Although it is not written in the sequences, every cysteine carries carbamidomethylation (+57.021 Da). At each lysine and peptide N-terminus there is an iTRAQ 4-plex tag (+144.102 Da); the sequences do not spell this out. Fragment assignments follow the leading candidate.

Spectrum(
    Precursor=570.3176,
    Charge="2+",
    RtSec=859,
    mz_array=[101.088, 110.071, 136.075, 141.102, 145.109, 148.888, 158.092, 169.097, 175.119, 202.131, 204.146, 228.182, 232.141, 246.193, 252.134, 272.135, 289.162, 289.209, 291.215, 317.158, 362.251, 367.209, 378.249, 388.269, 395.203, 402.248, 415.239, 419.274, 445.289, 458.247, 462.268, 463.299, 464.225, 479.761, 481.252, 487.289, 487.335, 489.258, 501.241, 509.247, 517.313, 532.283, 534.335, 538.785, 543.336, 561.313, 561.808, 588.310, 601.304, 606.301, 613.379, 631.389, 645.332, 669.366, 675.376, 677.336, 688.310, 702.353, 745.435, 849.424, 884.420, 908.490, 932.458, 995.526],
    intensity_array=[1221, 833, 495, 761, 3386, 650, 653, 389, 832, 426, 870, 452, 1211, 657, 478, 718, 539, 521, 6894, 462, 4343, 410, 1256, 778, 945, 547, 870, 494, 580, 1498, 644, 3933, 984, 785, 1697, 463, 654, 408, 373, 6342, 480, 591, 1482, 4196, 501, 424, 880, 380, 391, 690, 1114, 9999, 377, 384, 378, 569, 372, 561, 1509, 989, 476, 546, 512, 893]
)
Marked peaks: 291.215 (y1 +K), 362.251 (y2 +A), 463.299 (y3 +T), 534.335 (y4 +A), 631.389 (y5 +P), 745.435 (y6 +N), 908.490 (y7 +Y), 232.141 (b1 +S), 395.203 (b2 +Y), 509.247 (b3 +N), 606.301 (b4 +P), 677.336 (b5 +A), 849.424 (b7 +TA), 445.289 (y3-18), 517.313 (y4-17), 613.379 (y5-18), 204.146 (a1), 367.209 (a2), 481.252 (a3), 561.313 (p-18^2+), 561.808 (p-17^2+), 141.102 (internal PA-28), 169.097 (internal PA), 136.075 (Imm-Y), 145.109 (whole tag)
Rank 1: SYNPATAK (0.99)
Calculated monoisotopic mass: 1138.6226 Da; Error: -1.7 ppm; Bonds covered: 7 of 7; Protein match: Carbonic anhydrase 1 (CA1, P00915); Protein's organism: Homo sapiens; Measured neutral mass: 1138.621 Da

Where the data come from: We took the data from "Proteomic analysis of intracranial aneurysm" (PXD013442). Sample: Homo sapiens. Experimental condition: material: brain vessel tissue; groups in itraq mix: control and three intracranial aneurysm subgroups (pooled). The proteins underwent trypsin digestion. Instrument = LTQ Orbitrap; fragmentation = HCD.